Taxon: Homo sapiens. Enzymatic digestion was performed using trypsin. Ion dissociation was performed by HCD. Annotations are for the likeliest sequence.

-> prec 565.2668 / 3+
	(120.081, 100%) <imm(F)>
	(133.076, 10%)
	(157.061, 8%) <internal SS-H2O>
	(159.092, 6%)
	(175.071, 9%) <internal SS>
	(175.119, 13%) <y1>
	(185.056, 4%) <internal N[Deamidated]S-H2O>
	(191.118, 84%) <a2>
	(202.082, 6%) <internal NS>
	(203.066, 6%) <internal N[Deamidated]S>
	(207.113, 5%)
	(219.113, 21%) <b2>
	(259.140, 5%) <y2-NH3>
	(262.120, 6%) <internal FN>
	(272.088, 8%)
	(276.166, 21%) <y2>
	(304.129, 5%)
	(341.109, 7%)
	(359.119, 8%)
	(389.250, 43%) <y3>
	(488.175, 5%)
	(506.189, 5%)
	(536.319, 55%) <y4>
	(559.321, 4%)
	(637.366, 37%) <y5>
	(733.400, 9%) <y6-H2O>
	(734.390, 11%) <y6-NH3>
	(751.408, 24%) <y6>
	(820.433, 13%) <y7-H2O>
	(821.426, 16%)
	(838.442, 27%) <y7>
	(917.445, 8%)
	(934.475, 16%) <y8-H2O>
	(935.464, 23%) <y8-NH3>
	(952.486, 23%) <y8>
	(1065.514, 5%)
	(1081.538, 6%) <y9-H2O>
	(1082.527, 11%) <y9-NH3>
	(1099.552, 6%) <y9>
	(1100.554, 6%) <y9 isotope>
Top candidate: AFN[Deamidated]SSSFNSNTFLTR
How sure: fairly confident, 95%
PTMs: deamidation on N3; Molecular formula: C74H108N20O26; Precursor error: +2.5 ppm; Share of listed intensity explained: 86%; Bond coverage: 10 of 14; Neutral mass: 1692.779 Da